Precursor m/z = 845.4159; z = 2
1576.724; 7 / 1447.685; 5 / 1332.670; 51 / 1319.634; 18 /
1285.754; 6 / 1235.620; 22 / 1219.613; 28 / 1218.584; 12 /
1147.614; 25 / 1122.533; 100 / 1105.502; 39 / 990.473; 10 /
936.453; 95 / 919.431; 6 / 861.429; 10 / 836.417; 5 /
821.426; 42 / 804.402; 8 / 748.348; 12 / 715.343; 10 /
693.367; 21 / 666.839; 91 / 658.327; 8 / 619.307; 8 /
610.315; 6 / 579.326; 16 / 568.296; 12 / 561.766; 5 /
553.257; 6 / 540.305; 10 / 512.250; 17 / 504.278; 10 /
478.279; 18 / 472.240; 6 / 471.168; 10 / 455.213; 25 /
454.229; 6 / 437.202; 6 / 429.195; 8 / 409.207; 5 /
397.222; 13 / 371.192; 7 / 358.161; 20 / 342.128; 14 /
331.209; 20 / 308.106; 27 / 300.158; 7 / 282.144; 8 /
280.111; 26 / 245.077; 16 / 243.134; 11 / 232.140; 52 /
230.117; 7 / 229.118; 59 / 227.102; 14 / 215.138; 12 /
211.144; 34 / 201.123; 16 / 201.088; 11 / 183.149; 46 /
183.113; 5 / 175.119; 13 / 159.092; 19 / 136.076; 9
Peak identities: 175.12 -> y1, 232.14 -> y2, 331.21 -> y3, 478.28 -> y4, 579.33 -> y5, 693.37 -> y6, 821.43 -> y7, 936.45 -> y8, 1122.53 -> y9, 561.77 -> y9^2+, 1235.62 -> y10, 1332.67 -> y11, 666.84 -> y11^2+, 229.12 -> b2, 358.16 -> b3, 455.21 -> b4, 568.30 -> b5, 804.40 -> y7-NH3, 919.43 -> y8-NH3, 1105.50 -> y9-NH3, 553.26 -> y9-NH3^2+, 1218.58 -> y10-NH3, 658.33 -> y11-NH3^2+, 437.20 -> b4-H2O, 201.12 -> a2, 540.31 -> a5, 836.42 -> p-H2O^2+, 183.15 -> internal PL-CO, 211.14 -> internal PL, 227.10 -> internal EP, 245.08 -> internal DE, 342.13 -> internal DEP, 397.22 -> internal PLW, 512.25 -> internal PLWD, 159.09 -> imm. W
Peptide: IDEPLWDQNTFVGR
Confidence in the match: 99%
Modified residues: none
Monoisotopic mass: 1688.8158 Da
Intensity explained: 75%
Bond coverage: 12 of 13
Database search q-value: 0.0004
Observed mass: 1688.817 Da
Stretches of unproven order: I1-D2

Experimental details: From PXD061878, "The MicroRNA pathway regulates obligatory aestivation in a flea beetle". The analysed material came from Psylliodes chrysocephalus. Sample conditions: material: whole body, adult females (pool of 4). The digest was prepared with trypsin. How were the spectra acquired? On Q Exactive, using HCD.